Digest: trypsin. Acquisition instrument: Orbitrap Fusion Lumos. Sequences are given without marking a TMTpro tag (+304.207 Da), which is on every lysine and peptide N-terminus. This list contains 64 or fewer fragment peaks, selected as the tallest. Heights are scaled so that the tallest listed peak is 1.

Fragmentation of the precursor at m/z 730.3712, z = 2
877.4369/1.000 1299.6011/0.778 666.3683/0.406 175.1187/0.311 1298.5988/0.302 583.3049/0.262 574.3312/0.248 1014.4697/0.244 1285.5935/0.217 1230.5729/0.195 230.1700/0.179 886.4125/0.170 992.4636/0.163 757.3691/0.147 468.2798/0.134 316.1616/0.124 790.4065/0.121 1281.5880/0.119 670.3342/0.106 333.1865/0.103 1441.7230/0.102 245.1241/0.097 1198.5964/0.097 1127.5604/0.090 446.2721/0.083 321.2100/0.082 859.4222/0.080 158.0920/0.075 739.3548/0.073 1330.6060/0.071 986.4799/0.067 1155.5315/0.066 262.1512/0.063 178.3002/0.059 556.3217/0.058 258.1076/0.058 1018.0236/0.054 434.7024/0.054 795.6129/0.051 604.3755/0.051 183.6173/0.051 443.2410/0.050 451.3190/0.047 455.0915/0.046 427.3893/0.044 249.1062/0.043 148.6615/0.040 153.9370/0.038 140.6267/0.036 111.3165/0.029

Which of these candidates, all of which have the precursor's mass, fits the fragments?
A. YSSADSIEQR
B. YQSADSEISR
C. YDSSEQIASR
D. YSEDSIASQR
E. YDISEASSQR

C, i.e. YDSSEQIASR.

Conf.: 99%
Ion assignments:
y1-17 158.0920
y1 175.1187
y2-17 245.1241
int(EQ) 258.1076
y2 262.1512
y3-17 316.1616
y3 333.1865
y4 446.2721
b1 468.2798
y5-18 556.3217
y5 574.3312
b2 583.3049
b3 670.3342
b4-18 739.3548
b4 757.3691
y7 790.4065
y8-18 859.4222
y8 877.4369
b5 886.4125
a6 986.4799
y9 992.4636
b6 1014.4697
b7 1127.5604
b8 1198.5964